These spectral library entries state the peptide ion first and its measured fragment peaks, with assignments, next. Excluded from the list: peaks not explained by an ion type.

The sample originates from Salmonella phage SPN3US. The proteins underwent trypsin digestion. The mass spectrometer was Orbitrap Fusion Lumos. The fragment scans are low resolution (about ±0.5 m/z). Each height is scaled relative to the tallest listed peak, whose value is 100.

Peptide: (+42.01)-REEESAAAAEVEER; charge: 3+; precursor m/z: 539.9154
171.18	9	a1
175.16	53	y1
199.25	9	b1
287.22	8	y2-NH3
304.25	45	y2
328.29	23	b2
408.39	28	b7++
415.20	12	y3-H2O
433.27	55	y3
434.33	17	y3 isotope
443.66	10	b8++
479.28	8	b9++
532.29	100	y4
533.31	35	y4 isotope
586.36	16	b4
643.37	24	y5-H2O
655.31	25	b5-H2O
661.34	85	y5
662.36	43	y5 isotope
673.34	26	b5
674.42	14	b5 isotope
716.36	17	a6
732.41	77	y6
733.42	41	y6 isotope
744.33	78	b6
745.39	48	b6 isotope
803.43	46	y7
804.44	29	y7 isotope
815.40	90	b7
816.39	57	b7 isotope
874.47	13	y8
886.48	50	b8
887.43	32	b8 isotope
957.51	13	b9
Confidence in the match: 85%

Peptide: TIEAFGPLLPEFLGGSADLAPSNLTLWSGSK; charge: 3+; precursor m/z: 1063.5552
120.17	32	immonium F
147.19	16	y1
159.14	11	immonium W
187.14	44	a2
215.26	36	b2
291.22	14	y3
344.16	32	b3
378.22	41	y4
387.18	19	a4
415.21	41	b4
416.26	13	b4 isotope
544.23	41	b5-H2O
545.39	14	b5-H2O isotope
562.33	14	b5
564.27	50	y5
565.31	23	y5 isotope
601.28	30	b6-H2O
619.26	12	b6
677.35	22	y6
698.30	13	b7-H2O
778.47	34	y7
779.45	14	y7 isotope
811.44	30	b8-H2O
812.40	15	b8-H2O isotope
829.45	24	b8
830.43	12	b8 isotope
891.55	12	y8
942.49	34	b9
943.50	24	b9 isotope
1092.52	13	y10
1189.61	100	y11
1190.60	70	y11 isotope
1260.65	19	y12
1261.66	15	y12 isotope
Confidence in the match: 99%